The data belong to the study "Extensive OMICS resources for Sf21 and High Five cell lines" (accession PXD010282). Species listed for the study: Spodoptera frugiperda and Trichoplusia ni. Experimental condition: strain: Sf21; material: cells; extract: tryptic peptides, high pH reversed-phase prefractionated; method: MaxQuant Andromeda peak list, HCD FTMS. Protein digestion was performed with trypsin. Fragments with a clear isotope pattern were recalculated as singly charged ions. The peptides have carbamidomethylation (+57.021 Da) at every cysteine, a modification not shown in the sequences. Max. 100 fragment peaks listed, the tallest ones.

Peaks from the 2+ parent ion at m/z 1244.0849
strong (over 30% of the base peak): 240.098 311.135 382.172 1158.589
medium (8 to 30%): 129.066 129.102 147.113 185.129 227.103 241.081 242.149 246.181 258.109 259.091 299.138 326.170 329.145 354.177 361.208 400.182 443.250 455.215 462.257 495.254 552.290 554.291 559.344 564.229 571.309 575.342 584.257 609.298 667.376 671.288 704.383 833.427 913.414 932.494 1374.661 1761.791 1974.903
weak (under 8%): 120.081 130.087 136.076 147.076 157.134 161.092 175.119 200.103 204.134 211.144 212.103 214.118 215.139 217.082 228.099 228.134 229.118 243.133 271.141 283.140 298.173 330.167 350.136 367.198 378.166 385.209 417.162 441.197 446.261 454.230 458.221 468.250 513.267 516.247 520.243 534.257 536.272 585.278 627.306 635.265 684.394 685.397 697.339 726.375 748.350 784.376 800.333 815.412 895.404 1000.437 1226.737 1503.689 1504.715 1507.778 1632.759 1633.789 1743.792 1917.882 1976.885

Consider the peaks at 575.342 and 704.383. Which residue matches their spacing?
Spacing 129.041 -> glutamate (E), residue mass 129.043.

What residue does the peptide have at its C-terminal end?
Lysine, K.

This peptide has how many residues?
The peptide is 23 residues long.

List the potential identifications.
1) EQAALGGVEEEESPEVEELTDVK (99%)

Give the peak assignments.
129.102: y1-H2O, 130.087: y1-NH3, 147.113: y1, 157.134: internal-AL-CO, 185.129: internal-AL, 200.103: internal-QA, 214.118: internal-GGV, 215.139: internal-LT, 217.082: internal-ES, 227.103: internal-PE, 228.134: internal-LGG, 229.118: internal-VE, 240.098: b2-H2O, 241.081: b2-NH3, 242.149: internal-ALG, 243.133: internal-EL, 246.181: y2, 258.109: b2, 259.091: internal-EE, 271.141: internal-QAA, 311.135: b3-H2O, 326.170: internal-PEV, 329.145: b3, 330.167: internal-LTD, 361.208: y3, 382.172: b4-H2O, 400.182: b4, 455.215: internal-PEVE, 462.257: y4, 495.254: b5-H2O, 513.267: b5, 575.342: y5, 584.257: internal-PEVEE, 609.298: b7-H2O, 627.306: b7, 697.339: internal-PEVEEL, 704.383: y6, 726.375: b8, 815.412: y7-H2O, 833.427: y7, 932.494: y8, 1158.589: y10, 1374.661: y12, 1632.759: y14, 1743.792: y15-H2O, 1761.791: y15, 1917.882: y17, 1974.903: y18

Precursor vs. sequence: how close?
Since the calculated m/z is 1244.0847, the error works out to +0.2 ppm.

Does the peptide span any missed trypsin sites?
Zero missed sites.

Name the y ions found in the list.
y1, y2, y3, y4, y5, y6, y7, y8, y10, y12, y14, y15, y17 and y18.

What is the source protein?
SFRICE_002544 (SFRICE_002544, A0A2H1WZ26, Spodoptera frugiperda), residues 382 to 404 (other genes whose proteins hold it: 1).